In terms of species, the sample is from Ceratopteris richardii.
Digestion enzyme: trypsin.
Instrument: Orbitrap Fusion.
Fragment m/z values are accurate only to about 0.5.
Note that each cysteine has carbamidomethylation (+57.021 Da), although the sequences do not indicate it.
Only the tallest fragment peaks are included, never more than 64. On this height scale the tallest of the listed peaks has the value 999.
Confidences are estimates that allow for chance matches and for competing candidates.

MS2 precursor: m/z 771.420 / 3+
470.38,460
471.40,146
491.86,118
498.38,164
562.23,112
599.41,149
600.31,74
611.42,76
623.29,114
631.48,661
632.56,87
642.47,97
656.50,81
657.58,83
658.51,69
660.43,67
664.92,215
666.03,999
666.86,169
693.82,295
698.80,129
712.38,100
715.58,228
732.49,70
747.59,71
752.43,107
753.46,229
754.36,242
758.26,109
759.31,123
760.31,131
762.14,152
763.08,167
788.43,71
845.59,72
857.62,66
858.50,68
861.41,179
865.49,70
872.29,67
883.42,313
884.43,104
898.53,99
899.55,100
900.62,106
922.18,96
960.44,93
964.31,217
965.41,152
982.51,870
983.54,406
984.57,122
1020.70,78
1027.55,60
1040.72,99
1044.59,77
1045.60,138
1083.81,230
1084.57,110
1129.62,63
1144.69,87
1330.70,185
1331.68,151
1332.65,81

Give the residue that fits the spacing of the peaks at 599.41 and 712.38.
The interval measures 112.97 and matches leucine or isoleucine (L/I), residue mass 113.08.

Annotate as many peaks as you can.
m/z 470.38: y4
m/z 599.41: y5 +E
m/z 712.38: y6 +L
m/z 898.53: y8 +EG
m/z 1045.60: y9 +F
m/z 1330.70: y12 +PTS
m/z 666.03: y12++
m/z 715.58: y13++ +V
m/z 964.31: y19++
m/z 1020.70: y20++ +L
m/z 883.42: b10
m/z 982.51: b11 +V
m/z 491.86: b11++
m/z 857.62: b18++
m/z 922.18: b19++ +E
m/z 1083.81: b22++ +PLI
m/z 865.49: b10-H2O
m/z 752.43: y7-NH3 or b9-H2O
m/z 471.40: y4 isotope
m/z 600.31: y5 isotope
m/z 884.43: b10 isotope
m/z 983.54: b11 isotope
m/z 1331.68: y12 isotope

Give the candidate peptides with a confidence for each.
NSALQGAGALVPTSFEGLEPLIK (99%)

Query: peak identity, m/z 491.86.
The m/z 491.86 peak is b11++, meaning the first 11 residues (NSALQGAGALV), charge 2+.

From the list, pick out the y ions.
y4, y5, y6, y8, y9, y12, y13, y19 and y20.

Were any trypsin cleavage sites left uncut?
None present.